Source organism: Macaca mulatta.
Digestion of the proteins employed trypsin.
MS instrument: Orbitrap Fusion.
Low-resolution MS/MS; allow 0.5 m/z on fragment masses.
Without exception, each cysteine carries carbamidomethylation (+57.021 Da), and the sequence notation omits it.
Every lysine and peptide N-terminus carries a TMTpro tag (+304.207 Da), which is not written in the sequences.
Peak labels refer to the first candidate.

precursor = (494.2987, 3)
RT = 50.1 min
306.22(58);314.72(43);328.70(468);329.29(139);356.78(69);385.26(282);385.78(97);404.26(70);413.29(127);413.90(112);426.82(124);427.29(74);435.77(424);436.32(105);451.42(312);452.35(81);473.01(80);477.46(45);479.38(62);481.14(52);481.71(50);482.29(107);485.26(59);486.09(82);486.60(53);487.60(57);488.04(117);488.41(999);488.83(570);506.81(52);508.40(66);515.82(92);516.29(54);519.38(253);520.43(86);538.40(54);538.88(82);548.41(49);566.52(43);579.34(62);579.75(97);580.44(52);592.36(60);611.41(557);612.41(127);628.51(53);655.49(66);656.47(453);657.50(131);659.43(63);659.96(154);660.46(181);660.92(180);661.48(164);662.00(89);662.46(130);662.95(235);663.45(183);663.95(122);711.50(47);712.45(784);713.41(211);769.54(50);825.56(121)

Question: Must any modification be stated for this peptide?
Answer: The answer is no.

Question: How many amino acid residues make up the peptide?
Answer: Peptide length = 7 residues.

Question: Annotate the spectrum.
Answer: 451.42 y1 +K; 611.41 y2 +C; 306.22 y2 2+; 712.45 y3 +T; 356.78 y3 2+; 825.56 y4 +L; 413.29 y4 2+; 538.40 y6 2+ +LH; 519.38 b2 +TL; 656.47 b3 +H; 328.70 b3 2+; 769.54 b4 +L; 385.26 b4 2+; 435.77 b5 2+ +T; 515.82 b6 2+ +C; 426.82 b5-H2O 2+; 628.51 a3; 488.41 parent-H2O 3+; 452.35 y1 isotope; 520.43 b2 isotope; 612.41 y2 isotope; 657.50 b3 isotope; 713.41 y3 isotope

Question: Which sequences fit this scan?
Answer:
  TLHLTCK - 99%

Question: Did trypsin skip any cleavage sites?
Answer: No missed cleavages.

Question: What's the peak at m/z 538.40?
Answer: The signal at m/z 538.40 corresponds to y6 2+, namely the last 6 residues (LHLTCK), charge 2+.